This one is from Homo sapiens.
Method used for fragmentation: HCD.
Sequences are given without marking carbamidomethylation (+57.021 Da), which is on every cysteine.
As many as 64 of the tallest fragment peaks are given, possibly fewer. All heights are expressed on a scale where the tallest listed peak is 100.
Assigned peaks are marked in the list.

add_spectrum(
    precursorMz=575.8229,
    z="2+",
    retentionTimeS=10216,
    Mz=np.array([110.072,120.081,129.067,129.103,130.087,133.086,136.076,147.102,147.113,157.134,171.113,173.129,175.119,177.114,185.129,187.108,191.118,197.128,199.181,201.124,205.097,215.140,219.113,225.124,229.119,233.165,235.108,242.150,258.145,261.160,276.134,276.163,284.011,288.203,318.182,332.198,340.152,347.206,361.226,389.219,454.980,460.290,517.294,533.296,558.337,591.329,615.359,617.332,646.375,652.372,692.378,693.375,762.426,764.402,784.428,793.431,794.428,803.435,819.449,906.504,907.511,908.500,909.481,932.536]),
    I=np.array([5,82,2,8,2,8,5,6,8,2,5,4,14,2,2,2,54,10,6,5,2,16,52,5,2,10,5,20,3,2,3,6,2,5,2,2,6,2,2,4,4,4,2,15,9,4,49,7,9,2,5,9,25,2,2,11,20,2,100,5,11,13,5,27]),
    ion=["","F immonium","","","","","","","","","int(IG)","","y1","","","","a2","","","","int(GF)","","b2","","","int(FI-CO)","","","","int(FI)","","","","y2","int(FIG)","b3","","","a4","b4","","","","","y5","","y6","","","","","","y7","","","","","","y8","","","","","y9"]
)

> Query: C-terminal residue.
Arginine (R).

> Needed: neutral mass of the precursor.
Neutral mass = 2 × (m/z − 1.00728) = 1149.631 Da.

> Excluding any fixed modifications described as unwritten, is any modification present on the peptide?
No reportable modification.

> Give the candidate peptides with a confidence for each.
1. AFIGFGGNVIR | almost certain

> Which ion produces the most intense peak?
The peak at m/z 819.449 comes from y8, that is, the last 8 residues (GFGGNVIR), charge 1+.

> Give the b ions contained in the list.
b2, b3 and b4.

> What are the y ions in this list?
y1, y2, y5, y6, y7, y8 and y9.